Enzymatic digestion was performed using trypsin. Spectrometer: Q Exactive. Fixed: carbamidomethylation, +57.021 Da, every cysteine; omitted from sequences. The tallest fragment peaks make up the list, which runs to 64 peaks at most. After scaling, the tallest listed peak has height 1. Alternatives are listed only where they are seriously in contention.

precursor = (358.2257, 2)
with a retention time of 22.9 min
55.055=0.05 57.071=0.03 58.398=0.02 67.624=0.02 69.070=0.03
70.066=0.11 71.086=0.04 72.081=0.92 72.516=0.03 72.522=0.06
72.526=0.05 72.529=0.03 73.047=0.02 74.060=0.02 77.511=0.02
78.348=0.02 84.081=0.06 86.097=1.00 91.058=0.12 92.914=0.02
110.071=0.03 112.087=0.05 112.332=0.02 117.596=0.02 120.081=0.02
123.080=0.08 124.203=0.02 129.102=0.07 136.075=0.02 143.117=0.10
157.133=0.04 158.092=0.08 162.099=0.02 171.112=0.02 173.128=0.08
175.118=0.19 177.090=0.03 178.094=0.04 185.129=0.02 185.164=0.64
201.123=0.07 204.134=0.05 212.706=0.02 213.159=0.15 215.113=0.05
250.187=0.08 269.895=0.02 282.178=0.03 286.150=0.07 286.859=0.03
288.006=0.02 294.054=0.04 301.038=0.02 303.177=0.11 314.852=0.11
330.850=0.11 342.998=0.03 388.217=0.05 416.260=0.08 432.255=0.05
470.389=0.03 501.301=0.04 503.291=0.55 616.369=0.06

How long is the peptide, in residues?
7 residues long.

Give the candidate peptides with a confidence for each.
VLSIAGR (0.95)

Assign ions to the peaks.
175.118 -> y1+; 303.177 -> y3+; 416.260 -> y4+; 503.291 -> y5+; 616.369 -> y6+; 213.159 -> b2+; 158.092 -> y1-NH3+; 215.113 -> y2-NH3+; 286.150 -> y3-NH3+; 282.178 -> b3-H2O+; 185.164 -> a2+; 157.133 -> internal IA-CO; 173.128 -> internal LS-CO; 185.129 -> internal IA; 201.123 -> internal LS; 72.081 -> V immonium; 86.097 -> L/I immonium; 112.087 -> R-NH3 immonium